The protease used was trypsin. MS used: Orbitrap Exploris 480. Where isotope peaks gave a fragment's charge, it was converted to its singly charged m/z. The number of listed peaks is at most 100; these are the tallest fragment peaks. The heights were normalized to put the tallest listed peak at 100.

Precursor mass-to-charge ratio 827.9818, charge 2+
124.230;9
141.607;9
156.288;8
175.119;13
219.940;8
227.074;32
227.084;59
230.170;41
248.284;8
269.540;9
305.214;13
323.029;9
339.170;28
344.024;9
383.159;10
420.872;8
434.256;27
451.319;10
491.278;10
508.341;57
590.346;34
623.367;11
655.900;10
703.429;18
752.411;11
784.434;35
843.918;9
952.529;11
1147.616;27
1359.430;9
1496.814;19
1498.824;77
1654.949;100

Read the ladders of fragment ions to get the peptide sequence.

The 2+ precursor at m/z 827.9818 corresponds to a neutral mass of 1653.949 Da.

y ladder, starting at 19.018 for water plus a proton, read from the C-terminus:
y1 451.319: +432.301 = K(+304.21)
y2 508.341: +57.022 = G
y3 623.367: +115.026 = D
y4 752.411: +129.044 = E
y6 952.529: +200.118 = perhaps L/I + S, or T + V (order unknown)
Going from the last y ion to the whole peptide (MH+): 702.43 = a gap (residues unknown)

Start at 1.007 (a proton) and follow the b series from the N-terminus:
b1 434.256: +433.249 = E with the terminal +304.21
b2 491.278: +57.022 = G
b3 590.346: +99.068 = V
b4 703.429: +113.083 = L/I
b ion 1147.616: +444.187 = a gap (residues unknown)
From the last b ion to the whole peptide (MH+, less water): 489.33 = perhaps G + K(+304.21) (order unknown)

From these steps alone: (tmtpro)-EGVL<gap 200.118>EDGK(tmtpro). L stands for leucine or isoleucine, which have the same mass.

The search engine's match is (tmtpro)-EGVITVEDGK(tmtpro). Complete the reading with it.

TV accounts for the 200.118 gap (calc. 200.116).
The whole peptide comes to 1653.943 Da, against 1653.949 measured.

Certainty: 0.99
Identified fragments: 305.214 (cleaved tag); 434.256 (b1); 451.319 (y1); 491.278 (b2); 508.341 (y2); 590.346 (b3); 623.367 (y3); 703.429 (b4); 752.411 (y4); 952.529 (y6); 1147.616 (b8); 1654.949 (prec)